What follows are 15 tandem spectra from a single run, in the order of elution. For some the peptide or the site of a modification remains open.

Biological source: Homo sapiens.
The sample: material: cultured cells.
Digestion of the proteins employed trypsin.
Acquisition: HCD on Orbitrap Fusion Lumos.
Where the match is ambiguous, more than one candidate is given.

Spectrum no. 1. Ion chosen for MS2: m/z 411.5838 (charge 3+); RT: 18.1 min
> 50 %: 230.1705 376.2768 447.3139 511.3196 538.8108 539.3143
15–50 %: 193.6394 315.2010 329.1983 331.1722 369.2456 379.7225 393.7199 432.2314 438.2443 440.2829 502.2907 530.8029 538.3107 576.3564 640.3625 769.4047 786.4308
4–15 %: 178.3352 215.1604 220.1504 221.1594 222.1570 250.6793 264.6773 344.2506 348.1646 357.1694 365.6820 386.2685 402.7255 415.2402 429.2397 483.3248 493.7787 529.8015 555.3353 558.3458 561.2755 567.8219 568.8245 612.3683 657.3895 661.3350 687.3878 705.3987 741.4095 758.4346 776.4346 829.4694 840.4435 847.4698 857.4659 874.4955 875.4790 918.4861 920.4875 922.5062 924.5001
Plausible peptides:
1. [TMT6plex]-RAAEEAK[TMT6plex] (very high)
Calculated monoisotopic mass: 1231.7290 Da
Bonds covered: 6 of 6
Protein: Radixin (RDX, P35241)
Explained peaks:
ion	m/z
y1	376.28
y2	447.31
y3	576.36
y4	705.40
y5	776.43
y6	847.47
b1	386.27
b1²⁺	193.64
b3²⁺	264.68
b4	657.39
b4²⁺	329.20
b5	786.43
b5²⁺	393.72
b6	857.47
b6²⁺	429.24
y3-H2O	558.35
y4-H2O	687.39
y6-H2O	829.47
b2-NH3	440.28
b2-H2O²⁺	220.15
b3-NH3	511.32
b4-NH3	640.36
b5-NH3	769.40
b6-NH3	840.44
a5	758.43
intact tag	230.17

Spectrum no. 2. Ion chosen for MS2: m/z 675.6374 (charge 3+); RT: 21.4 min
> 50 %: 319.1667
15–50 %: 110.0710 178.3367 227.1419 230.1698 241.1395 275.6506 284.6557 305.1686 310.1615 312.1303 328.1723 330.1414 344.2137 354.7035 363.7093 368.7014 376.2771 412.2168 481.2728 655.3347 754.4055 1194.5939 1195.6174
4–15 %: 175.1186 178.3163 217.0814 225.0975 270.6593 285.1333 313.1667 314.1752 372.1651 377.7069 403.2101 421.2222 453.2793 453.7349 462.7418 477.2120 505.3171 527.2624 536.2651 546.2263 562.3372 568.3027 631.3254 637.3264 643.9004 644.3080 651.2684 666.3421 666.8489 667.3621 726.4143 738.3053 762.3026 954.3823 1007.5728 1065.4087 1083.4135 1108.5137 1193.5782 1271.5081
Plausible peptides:
1. [TMT6plex]-GGHSSVSTESESSSFHSS (very high)
Calculated monoisotopic mass: 2023.8922 Da
Bonds covered: 12 of 17
Protein: C-X-C chemokine receptor type 4 (CXCR4, P61073)
Explained peaks:
ion	m/z
y3	330.14
y4	477.21
y6	651.27
y7	738.31
y9	954.38
y10	1083.41
y12	1271.51
b2	344.21
b3	481.27
b3²⁺	241.14
b4	568.30
b4²⁺	284.66
b5	655.33
b5²⁺	328.17
b6	754.41
b6²⁺	377.71
b7²⁺	421.22
b9²⁺	536.27
b11²⁺	644.31
y3-H2O	312.13
y5-H2O	546.23
y10-H2O	1065.41
b4-H2O²⁺	275.65
b5-H2O	637.33
b5-H2O²⁺	319.17
b6-H2O²⁺	368.70
b7-H2O²⁺	412.22
b8-H2O²⁺	462.74
b9-H2O²⁺	527.26
a3	453.28
a6	726.41
internal ES	217.08
internal HS	225.10
internal FH	285.13
internal SFH	372.17
H immonium	110.07
intact tag	230.17

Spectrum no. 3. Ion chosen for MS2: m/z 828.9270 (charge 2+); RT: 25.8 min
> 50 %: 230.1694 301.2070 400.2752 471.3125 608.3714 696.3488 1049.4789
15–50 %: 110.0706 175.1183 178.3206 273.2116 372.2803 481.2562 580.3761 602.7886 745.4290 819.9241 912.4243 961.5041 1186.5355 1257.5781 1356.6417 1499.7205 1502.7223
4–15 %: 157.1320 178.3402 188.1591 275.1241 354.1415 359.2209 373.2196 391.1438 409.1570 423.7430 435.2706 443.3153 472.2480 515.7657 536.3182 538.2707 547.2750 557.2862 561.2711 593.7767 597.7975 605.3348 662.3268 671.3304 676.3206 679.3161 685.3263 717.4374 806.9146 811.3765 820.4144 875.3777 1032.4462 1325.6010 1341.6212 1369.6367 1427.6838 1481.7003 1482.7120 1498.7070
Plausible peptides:
1. [TMT6plex]-AVAHHTDC[Carbamidomethyl]TFIR (very high)
Calculated monoisotopic mass: 1655.8405 Da
Bonds covered: 11 of 11
Protein: 26S proteasome regulatory subunit 8 (PSMC5, P62195)
Explained peaks:
ion	m/z
y1	175.12
y3	435.27
y4	536.32
y5	696.35
y6	811.38
y7	912.42
y8	1049.48
y9	1186.54
y9²⁺	593.78
y10	1257.58
y11	1356.64
b1	301.21
b2	400.28
b3	471.31
b4	608.37
b5	745.43
b6²⁺	423.74
b7	961.50
b7²⁺	481.26
b8²⁺	561.27
b10²⁺	685.33
y5-NH3	679.32
y8-NH3	1032.45
b7-H2O²⁺	472.25
b9-H2O²⁺	602.79
b10-H2O²⁺	676.32
a1	273.21
a2	372.28
a3	443.32
a4	580.38
a5	717.44
p-H2O²⁺	819.92
p-NH3²⁺	820.41
internal HH	275.12
internal HTD	354.14
H immonium	110.07
intact tag	230.17

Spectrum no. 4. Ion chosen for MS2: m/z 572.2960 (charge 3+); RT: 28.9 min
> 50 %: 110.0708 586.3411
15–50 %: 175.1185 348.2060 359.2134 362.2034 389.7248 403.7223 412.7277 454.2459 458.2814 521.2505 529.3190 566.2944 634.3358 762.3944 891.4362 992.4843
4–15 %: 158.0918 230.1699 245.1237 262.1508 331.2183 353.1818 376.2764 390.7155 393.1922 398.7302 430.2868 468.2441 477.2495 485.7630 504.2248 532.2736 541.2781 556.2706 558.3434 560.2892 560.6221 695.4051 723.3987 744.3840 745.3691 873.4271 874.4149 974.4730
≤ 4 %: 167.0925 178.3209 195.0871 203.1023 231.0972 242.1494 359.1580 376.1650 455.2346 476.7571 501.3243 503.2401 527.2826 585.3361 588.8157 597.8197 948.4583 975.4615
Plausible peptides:
1. [TMT6plex]-EVAGHTEQLQMSR (very high)
Calculated monoisotopic mass: 1713.8671 Da
Bonds covered: 12 of 12
Protein: Keratin, type I cytoskeletal 19 (KRT19, P08727)
Explained peaks:
ion	m/z
y1	175.12
y2	262.15
y3	393.19
y4	521.25
y5	634.34
y6	762.39
y7	891.44
y8	992.48
b1	359.21
b2	458.28
b3	529.32
b4	586.34
b5	723.40
b5²⁺	362.20
b6²⁺	412.73
b7²⁺	477.25
b8²⁺	541.28
b9²⁺	597.82
y1-NH3	158.09
y2-NH3	245.12
y3-NH3	376.17
y4-H2O	503.24
y4-NH3	504.22
y6-H2O	744.38
y6-NH3	745.37
y7-H2O	873.43
y7-NH3	874.41
y8-H2O	974.47
y8-NH3	975.46
y9-H2O²⁺	556.27
b6-H2O²⁺	403.72
b7-H2O²⁺	468.24
b8-H2O²⁺	532.27
b9-H2O²⁺	588.82
a1	331.22
a2	430.29
a3	501.32
a4	558.34
a5	695.41
p-H2O³⁺	566.29
internal GH-CO	167.09
internal GH	195.09
internal TE-CO	203.10
internal TE	231.10
internal QL	242.15
internal TEQ	359.16
H immonium	110.07
intact tag	230.17

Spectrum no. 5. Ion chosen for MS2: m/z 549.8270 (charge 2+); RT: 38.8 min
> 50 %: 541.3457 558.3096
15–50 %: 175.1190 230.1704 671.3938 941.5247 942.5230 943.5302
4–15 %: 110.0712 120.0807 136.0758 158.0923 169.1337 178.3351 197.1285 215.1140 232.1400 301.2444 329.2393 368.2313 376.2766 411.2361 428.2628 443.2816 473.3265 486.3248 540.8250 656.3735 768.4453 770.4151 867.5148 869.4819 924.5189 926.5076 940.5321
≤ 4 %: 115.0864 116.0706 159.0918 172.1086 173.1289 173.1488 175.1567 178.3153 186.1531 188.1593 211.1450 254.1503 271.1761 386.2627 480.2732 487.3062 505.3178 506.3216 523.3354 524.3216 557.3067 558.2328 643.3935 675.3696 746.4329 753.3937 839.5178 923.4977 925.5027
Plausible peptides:
1. [TMT6plex]-TYFLLGR (low)
2. [TMT6plex]-TPQLTPGR (very low)
3. [TMT6plex]-LGPEAAVGR (very low)
The evidence is split between these peptides.
Explained peaks (best match):
ion	m/z
y1	175.12
y2	232.14
y6	768.45
b5	867.51
y1-NH3	158.09
y2-NH3	215.11
a5	839.52
p-H2O²⁺	540.83
F immonium	120.08
Y immonium	136.08
intact tag	230.17

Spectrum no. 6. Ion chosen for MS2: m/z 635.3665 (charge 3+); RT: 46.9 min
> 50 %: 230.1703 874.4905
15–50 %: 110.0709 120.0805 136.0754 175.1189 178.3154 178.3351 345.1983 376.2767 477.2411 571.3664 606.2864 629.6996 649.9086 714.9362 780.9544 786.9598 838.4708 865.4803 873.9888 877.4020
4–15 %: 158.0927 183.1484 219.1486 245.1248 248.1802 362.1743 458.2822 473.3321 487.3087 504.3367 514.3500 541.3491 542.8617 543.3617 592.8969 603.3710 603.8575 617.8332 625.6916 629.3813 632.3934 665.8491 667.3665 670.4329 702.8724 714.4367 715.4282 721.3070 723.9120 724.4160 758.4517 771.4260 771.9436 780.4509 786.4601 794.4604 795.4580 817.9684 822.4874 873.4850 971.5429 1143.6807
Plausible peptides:
1. [TMT6plex]-DILVK[TMT6plex]GVDESGASR (very high)
Calculated monoisotopic mass: 1903.0780 Da
Bonds covered: 11 of 13
Protein: Heat shock 70 kDa protein 14 (HSPA14, Q0VDF9)
Explained peaks:
ion	m/z
y1	175.12
y5	477.24
y6	606.29
y7	721.31
y9	877.40
y10²⁺	617.83
y11²⁺	667.37
y12²⁺	723.91
y13²⁺	780.45
b1	345.20
b2	458.28
b3	571.37
b4	670.43
b5²⁺	514.35
b6²⁺	542.86
b8²⁺	649.91
b9²⁺	714.44
b11²⁺	786.46
b13²⁺	865.48
y1-NH3	158.09
y2-NH3	245.12
y13-NH3²⁺	771.94
p-NH3³⁺	629.70
internal K[TMT6plex]GVD	629.38
intact tag	230.17
y12²⁺ iso1	724.42
b11²⁺ iso1	786.96

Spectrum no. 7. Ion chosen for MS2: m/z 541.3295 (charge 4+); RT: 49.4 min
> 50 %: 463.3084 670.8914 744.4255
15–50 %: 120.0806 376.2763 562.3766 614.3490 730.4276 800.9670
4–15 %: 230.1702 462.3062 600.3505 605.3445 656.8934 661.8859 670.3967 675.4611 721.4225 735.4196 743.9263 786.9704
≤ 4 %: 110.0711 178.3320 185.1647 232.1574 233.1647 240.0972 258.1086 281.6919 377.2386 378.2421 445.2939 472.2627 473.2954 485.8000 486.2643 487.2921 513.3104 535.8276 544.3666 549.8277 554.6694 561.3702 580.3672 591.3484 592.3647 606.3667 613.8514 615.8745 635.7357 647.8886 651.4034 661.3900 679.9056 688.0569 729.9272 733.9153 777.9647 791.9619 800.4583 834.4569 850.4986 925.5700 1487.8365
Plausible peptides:
1. [TMT6plex]-QRVLLFTDDVALVSK[TMT6plex] (high)
Calculated monoisotopic mass: 2161.2876 Da
Bonds covered: 4 of 14
Protein: Intermembrane lipid transfer protein VPS13C (VPS13C, Q709C8)
Explained peaks:
ion	m/z
y1	376.28
y2	463.31
y2²⁺	232.16
y3	562.38
y3²⁺	281.69
y4	675.46
b11	1487.84
b11²⁺	744.43
b12²⁺	800.97
b13²⁺	850.50
y2-H2O	445.29
y3-H2O	544.37
b7-NH3²⁺	535.83
b11-H2O²⁺	735.42
b12-H2O²⁺	791.96
F immonium	120.08
intact tag	230.17

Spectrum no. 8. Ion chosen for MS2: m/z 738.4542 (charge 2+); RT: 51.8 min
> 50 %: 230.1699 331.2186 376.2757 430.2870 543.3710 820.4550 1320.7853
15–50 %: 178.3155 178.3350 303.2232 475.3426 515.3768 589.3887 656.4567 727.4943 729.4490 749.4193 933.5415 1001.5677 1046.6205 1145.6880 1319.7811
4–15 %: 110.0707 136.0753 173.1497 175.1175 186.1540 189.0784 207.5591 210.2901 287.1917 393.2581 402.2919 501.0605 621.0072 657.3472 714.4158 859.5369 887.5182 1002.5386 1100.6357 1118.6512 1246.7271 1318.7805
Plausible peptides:
1. [TMT6plex]-TVLIAC[Carbamidomethyl]NVK[TMT6plex] (very high)
Calculated monoisotopic mass: 1474.8947 Da
Bonds covered: 8 of 8
Protein: DNA replication licensing factor MCM3 (MCM3, P25205)
Explained peaks:
ion	m/z
y1	376.28
y2	475.34
y3	589.39
y4	749.42
y5	820.46
y6	933.54
y7	1046.62
y8	1145.69
b1	331.22
b2	430.29
b3	543.37
b4	656.46
b5	727.49
b6	887.52
b7	1001.57
b8	1100.64
a1	303.22
a2	402.29
a3	515.38
p-H2O²⁺	729.45
intact tag	230.17

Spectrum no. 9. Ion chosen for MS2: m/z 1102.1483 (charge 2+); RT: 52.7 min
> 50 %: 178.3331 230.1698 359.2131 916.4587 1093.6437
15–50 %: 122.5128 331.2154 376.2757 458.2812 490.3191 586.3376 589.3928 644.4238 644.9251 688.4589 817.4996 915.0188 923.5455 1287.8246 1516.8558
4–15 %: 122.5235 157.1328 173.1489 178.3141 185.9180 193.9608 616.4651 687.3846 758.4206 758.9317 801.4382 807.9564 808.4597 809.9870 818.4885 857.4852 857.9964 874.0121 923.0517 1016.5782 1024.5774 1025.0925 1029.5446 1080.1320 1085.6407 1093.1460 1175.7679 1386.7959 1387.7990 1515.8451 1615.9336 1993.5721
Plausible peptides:
1. [TMT6plex]-EVQTNDLK[TMT6plex]EVVNK[TMT6plex] (very high)
Calculated monoisotopic mass: 2202.2828 Da
Bonds covered: 12 of 12
Protein: Small ribosomal subunit protein eS1 (RPS3A, P61247)
Explained peaks:
ion	m/z
y1	376.28
y2	490.32
y3	589.39
y4	688.46
y5	817.50
y7	1287.82
y7²⁺	644.42
y12²⁺	923.05
b1	359.21
b2	458.28
b3	586.34
b4	687.38
b5	801.44
b6	916.46
b7	1029.54
b8	1386.80
b9	1515.85
b9²⁺	758.42
b10²⁺	807.96
b11²⁺	857.49
a1	331.22
p-H2O²⁺	1093.15
p-NH3²⁺	1093.64
intact tag	230.17
b10²⁺ iso1	808.46
b8 iso1	1387.80
b9 iso1	1516.86

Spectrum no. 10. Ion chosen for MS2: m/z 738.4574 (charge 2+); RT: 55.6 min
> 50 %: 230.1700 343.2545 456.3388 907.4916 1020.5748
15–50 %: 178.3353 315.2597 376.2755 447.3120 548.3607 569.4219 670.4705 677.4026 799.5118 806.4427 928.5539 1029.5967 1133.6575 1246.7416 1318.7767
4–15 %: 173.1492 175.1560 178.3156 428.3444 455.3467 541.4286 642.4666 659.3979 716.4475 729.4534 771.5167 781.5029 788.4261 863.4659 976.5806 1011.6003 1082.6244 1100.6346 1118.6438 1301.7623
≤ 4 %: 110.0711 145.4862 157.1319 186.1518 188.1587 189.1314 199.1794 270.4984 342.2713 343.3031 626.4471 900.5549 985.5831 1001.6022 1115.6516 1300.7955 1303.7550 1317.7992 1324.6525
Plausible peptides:
1. [TMT6plex]-LIITEETAK[TMT6plex] (very high)
Calculated monoisotopic mass: 1474.9012 Da
Bonds covered: 8 of 8
Protein: Phenylalanine--tRNA ligase beta subunit (FARSB, Q9NSD9)
Explained peaks:
ion	m/z
y1	376.28
y2	447.31
y3	548.36
y4	677.40
y5	806.44
y6	907.49
y7	1020.57
y8	1133.66
b1	343.25
b2	456.34
b3	569.42
b4	670.47
b5	799.51
b6	928.55
b7	1029.60
b8	1100.63
y4-H2O	659.40
y5-H2O	788.43
y8-H2O	1115.65
b5-H2O	781.50
b7-H2O	1011.60
b8-H2O	1082.62
a1	315.26
a2	428.34
a3	541.43
a5	771.52
a6	900.55
a7	1001.60
p-H2O²⁺	729.45
intact tag	230.17

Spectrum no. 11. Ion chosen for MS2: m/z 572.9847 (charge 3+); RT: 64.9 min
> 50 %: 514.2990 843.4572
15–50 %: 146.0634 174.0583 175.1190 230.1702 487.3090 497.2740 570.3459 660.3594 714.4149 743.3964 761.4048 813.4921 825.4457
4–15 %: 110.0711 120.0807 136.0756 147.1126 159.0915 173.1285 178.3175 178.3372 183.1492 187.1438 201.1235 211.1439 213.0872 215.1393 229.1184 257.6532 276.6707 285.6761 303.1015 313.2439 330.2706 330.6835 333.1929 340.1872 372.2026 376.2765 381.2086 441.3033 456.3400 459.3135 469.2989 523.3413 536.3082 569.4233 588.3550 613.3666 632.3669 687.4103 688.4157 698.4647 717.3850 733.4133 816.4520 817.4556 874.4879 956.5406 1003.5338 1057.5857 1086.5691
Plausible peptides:
1. [Acetyl]-MEK[TMT6plex]TLETVPLER (very high)
Calculated monoisotopic mass: 1715.9331 Da
Bonds covered: 9 of 11
Protein: Heterogeneous nuclear ribonucleoproteins A2/B1 (HNRNPA2B1, P22626)
Explained peaks:
ion	m/z
y1	175.12
y4	514.30
y4²⁺	257.65
y5	613.37
y6	714.41
y7	843.46
y8	956.54
y9	1057.59
b1	174.06
b2	303.10
b3	660.36
b3²⁺	330.68
b4	761.40
b4²⁺	381.21
b5	874.49
b6	1003.53
y4-NH3	497.27
y7-H2O	825.45
b4-H2O	743.40
b4-H2O²⁺	372.20
b7-H2O	1086.57
a1	146.06
a3	632.37
a4	733.41
internal TV-CO	173.13
internal PL-CO	183.15
internal TL-CO	187.14
internal TV	201.12
internal PL	211.14
internal TL	215.14
internal PLE	340.19
internal K[TMT6plex]T-H2O	441.30
internal K[TMT6plex]T	459.31
internal EK[TMT6plex]-H2O	469.30
internal EK[TMT6plex]	487.31
internal EK[TMT6plex]T-H2O	570.35
internal EK[TMT6plex]T	588.36
intact tag	230.17

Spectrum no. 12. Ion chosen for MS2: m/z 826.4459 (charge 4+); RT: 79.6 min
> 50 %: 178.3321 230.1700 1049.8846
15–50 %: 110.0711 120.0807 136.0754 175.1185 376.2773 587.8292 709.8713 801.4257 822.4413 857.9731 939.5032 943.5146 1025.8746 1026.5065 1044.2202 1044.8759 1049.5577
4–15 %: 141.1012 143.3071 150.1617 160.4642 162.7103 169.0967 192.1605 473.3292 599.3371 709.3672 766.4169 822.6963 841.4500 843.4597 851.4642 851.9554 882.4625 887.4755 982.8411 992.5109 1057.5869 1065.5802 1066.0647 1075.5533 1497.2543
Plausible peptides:
1. [TMT6plex]-EAGSQK[TMT6plex]DENLALYVENQFREFK[TMT6plex] (high)
Calculated monoisotopic mass: 3301.7551 Da
Bonds covered: 7 of 21
Protein: Transferrin receptor protein 1 (TFRC, P02786)
Explained peaks:
ion	m/z
y1	376.28
y7²⁺	599.34
y11²⁺	851.46
y13²⁺	943.51
b7²⁺	587.83
b9²⁺	709.37
b11²⁺	801.43
b12²⁺	857.97
b13²⁺	939.50
F immonium	120.08
Y immonium	136.08
intact tag	230.17
b9²⁺ iso1	709.87

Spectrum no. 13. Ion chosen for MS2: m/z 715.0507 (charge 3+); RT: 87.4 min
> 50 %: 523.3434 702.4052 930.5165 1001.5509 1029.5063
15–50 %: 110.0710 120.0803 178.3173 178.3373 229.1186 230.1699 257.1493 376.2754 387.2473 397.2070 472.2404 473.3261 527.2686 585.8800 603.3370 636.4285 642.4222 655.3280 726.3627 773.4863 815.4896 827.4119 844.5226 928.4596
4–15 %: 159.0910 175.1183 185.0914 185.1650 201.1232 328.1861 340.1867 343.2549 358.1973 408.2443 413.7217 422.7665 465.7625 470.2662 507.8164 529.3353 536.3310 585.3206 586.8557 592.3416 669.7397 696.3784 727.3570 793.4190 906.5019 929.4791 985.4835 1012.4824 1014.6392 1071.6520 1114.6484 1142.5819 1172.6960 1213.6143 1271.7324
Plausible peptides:
1. [TMT6plex]-IMEVIDAITTTAQSHQR (very high)
Calculated monoisotopic mass: 2142.1306 Da
Bonds covered: 13 of 16
Protein: ATP-dependent 6-phosphofructokinase, liver type (PFKL, P17858)
Explained peaks:
ion	m/z
y1	175.12
y4	527.27
y5	655.33
y6	726.36
y7	827.41
y8	928.46
y9	1029.51
y10	1142.58
b1	343.25
b3	603.34
b4	702.41
b5	815.49
b6	930.52
b7	1001.55
y9-NH3	1012.48
b3-H2O	585.32
internal EV-CO	201.12
internal EV	229.12
internal VID	328.19
H immonium	110.07
intact tag	230.17

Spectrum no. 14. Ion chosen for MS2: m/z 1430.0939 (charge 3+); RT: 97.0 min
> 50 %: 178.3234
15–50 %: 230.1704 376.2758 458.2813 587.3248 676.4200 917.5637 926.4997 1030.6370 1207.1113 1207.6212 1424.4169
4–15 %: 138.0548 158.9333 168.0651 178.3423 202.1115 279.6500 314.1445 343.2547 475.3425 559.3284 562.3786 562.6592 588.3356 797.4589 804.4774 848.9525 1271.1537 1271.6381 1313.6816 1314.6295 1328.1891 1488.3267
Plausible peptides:
1. [TMT6plex]-IDEPLEGSEDRIITITGTQDQIQNAQYLLQNSVK[TMT6plex] (high)
Calculated monoisotopic mass: 4287.2640 Da
Bonds covered: 16 of 33
Protein: Heterogeneous nuclear ribonucleoprotein K (HNRNPK, P61978)
Explained peaks:
ion	m/z
y1	376.28
y2	475.34
y3	562.38
y4	676.42
y5	804.48
y6	917.56
y7	1030.64
b1	343.25
b2	458.28
b3	587.32
b5	797.46
b6	926.50
b10	1314.63
b13²⁺	848.95
b20²⁺	1207.11
b21²⁺	1271.15
a3	559.33
p-NH3³⁺	1424.42
internal QNA	314.14
intact tag	230.17
b20²⁺ iso1	1207.62

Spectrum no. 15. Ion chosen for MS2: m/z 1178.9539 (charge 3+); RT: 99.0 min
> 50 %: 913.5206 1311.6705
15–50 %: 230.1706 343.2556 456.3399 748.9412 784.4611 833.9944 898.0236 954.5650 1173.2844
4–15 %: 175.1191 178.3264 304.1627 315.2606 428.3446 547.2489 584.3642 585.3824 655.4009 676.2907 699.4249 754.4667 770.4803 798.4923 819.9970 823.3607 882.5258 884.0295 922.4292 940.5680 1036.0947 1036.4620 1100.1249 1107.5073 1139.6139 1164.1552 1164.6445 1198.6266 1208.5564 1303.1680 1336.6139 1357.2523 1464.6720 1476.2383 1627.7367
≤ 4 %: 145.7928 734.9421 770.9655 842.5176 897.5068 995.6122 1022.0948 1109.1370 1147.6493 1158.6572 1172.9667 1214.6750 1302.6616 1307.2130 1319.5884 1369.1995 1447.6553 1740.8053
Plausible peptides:
1. [TMT6plex]-LIENVDPEK[TMT6plex]AVQLYQQTANVFENEER (very high)
Calculated monoisotopic mass: 3533.8408 Da
Bonds covered: 23 of 25
Protein: Gamma-soluble NSF attachment protein (NAPG, Q99747)
Explained peaks:
ion	m/z
y1	175.12
y2	304.16
y4	547.25
y5	676.29
y6	823.36
y7	922.43
y8	1036.46
y9	1107.51
y10	1208.56
y11	1336.61
y12	1464.67
y13	1627.74
y14	1740.81
y18²⁺	1198.63
y20²⁺	1311.67
y21²⁺	1369.20
b1	343.26
b2	456.34
b3	585.38
b4	699.42
b5	798.49
b6	913.52
b8	1139.61
b9²⁺	748.94
b10²⁺	784.46
b11²⁺	833.99
b12²⁺	898.02
b13²⁺	954.57
b14²⁺	1036.09
b15²⁺	1100.12
b16²⁺	1164.16
b17²⁺	1214.68
b19²⁺	1307.21
y11-NH3	1319.59
y12-NH3	1447.66
y20-H2O²⁺	1302.66
y20-NH3²⁺	1303.17
a1	315.26
a2	428.34
p-NH3³⁺	1173.28
internal PEK[TMT6plex]	584.36
internal PEK[TMT6plex]A	655.40
internal PEK[TMT6plex]AV	754.47
internal PEK[TMT6plex]AVQ	882.53
intact tag	230.17